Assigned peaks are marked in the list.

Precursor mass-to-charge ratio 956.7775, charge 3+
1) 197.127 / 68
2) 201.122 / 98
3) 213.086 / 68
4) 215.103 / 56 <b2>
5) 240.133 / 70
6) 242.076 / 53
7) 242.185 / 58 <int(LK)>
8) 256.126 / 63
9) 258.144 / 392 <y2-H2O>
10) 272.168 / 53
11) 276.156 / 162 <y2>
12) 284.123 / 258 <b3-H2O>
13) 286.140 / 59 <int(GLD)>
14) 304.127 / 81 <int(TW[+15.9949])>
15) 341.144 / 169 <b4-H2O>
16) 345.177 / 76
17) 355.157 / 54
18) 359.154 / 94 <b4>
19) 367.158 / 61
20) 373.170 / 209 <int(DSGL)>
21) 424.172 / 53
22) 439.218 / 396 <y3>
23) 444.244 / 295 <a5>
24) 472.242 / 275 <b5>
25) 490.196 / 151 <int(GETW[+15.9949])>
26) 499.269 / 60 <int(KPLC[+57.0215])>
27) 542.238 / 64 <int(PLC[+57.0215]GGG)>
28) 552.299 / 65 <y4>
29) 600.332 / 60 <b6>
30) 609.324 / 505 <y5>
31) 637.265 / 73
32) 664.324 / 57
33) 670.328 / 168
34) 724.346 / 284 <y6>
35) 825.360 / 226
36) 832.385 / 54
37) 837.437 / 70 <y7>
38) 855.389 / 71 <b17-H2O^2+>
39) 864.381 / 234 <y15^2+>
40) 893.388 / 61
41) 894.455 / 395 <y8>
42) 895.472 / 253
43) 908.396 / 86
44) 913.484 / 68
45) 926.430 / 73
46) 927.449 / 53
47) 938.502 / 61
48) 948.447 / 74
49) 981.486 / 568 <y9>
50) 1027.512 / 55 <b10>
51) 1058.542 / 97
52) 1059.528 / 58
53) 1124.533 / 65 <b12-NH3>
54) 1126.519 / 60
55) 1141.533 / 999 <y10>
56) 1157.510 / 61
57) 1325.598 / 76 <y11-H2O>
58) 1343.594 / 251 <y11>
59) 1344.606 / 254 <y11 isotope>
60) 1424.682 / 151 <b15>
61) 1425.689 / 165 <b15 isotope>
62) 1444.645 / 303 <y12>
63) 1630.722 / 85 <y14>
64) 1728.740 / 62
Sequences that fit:
1) VDSGLKPLC[+57.0215]GGGPGETW[+15.9949]C[+57.0215]SGLDGLYEK (90%)
Formula: C123H190N32O43S2 | Calculated mass: 2867.3106 Da | Precursor error: +0.0 ppm | Protein match: Fructose-bisphosphate aldolase (PTTT1_LOCUS32961, A0A8J9TRB0) | Organism: Phaeodactylum tricornutum

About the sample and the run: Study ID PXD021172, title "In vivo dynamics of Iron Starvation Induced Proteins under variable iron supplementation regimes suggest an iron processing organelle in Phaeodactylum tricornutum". Taxon: Phaeodactylum tricornutum. Digested with trypsin. Acquisition instrument: Q Exactive Plus.